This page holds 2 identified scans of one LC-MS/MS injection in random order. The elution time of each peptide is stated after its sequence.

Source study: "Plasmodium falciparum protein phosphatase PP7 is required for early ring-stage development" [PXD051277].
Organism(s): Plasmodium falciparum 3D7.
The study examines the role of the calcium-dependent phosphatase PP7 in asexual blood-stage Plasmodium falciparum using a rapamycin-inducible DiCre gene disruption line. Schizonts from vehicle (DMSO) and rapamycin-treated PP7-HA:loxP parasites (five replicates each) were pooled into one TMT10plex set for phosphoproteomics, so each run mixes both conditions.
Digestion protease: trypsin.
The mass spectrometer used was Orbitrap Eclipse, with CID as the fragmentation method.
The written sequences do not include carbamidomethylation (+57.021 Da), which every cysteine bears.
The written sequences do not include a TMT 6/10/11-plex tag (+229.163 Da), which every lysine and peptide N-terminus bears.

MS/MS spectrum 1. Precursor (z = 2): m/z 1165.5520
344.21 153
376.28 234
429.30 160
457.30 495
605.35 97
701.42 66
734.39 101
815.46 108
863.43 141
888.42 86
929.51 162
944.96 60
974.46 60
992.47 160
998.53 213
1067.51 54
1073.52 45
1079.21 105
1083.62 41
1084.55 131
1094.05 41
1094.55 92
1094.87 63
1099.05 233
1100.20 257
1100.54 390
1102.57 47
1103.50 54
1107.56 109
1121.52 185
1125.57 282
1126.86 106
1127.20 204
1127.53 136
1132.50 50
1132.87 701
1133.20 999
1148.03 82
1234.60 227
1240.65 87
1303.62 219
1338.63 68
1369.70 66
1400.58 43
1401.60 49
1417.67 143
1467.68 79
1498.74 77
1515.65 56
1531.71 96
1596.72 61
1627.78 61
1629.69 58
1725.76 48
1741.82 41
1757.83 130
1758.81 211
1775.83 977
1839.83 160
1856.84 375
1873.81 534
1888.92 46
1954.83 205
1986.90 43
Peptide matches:
* NIPFNNS(+79.97)IEEEENDK: near certain, 99%
Assigned peaks: b1 at 344.21; y1 at 376.28; a2 at 429.30; b2 at 457.30; y3 at 605.35; b4 at 701.42; y4 at 734.39; b5 at 815.46; y5 at 863.43; y13-H3PO4^2 at 888.42; b6 at 929.51; y14-H3PO4^2 at 944.96; y6-H2O at 974.46; y6 at 992.47; b7-H3PO4 at 998.53; y7-H2O at 1103.50; y7 at 1121.52; y8 at 1234.60; b9-H3PO4 at 1240.65; y9-H3PO4 at 1303.62; b9 at 1338.63; b10-H3PO4 at 1369.70; y9 at 1401.60; y10-H3PO4 at 1417.67; b10 at 1467.68; b11-H3PO4 at 1498.74; y10 at 1515.65; y11-H3PO4 at 1531.71; b11 at 1596.72; b12-H3PO4 at 1627.78; y11 at 1629.69; b12 at 1725.76; b13-H3PO4 at 1741.82; y13-H3PO4 at 1775.83; b14-H3PO4 at 1856.84; y13 at 1873.81; y14-H3PO4 at 1888.92; b14 at 1954.83; y14 at 1986.90
Retention time: 91.4 min

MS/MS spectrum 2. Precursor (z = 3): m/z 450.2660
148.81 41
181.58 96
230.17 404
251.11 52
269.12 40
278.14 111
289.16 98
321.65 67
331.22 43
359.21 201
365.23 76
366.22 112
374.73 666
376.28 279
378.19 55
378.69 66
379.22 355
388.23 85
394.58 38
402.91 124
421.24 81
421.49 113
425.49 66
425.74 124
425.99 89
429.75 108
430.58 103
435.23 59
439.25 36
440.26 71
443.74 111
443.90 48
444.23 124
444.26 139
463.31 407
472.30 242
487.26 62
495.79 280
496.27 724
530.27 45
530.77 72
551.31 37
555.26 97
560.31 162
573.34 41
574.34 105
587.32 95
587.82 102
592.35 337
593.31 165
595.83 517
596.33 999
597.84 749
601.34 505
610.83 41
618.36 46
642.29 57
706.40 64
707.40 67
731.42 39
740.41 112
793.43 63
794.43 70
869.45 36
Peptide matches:
* EIERESK: near certain, 99%
Assigned peaks: cleaved tag at 230.17; a1 at 331.22; b1 at 359.21; y4-NH3^2 at 366.22; y4^2 at 374.73; y1 at 376.28; b4^2 at 379.22; b5-NH3^2 at 435.23; y5^2 at 439.25; b5^2 at 443.74; precursor-H2O^3 at 444.26; y2 at 463.31; b2 at 472.30; b6^2 at 487.26; y6^2 at 495.79; a3 at 573.34; y3-H2O at 574.34; y3 at 592.35; b3 at 601.34; y4-NH3 at 731.42; b4-NH3 at 740.41; b5-NH3 at 869.45
Retention time: 31.9 min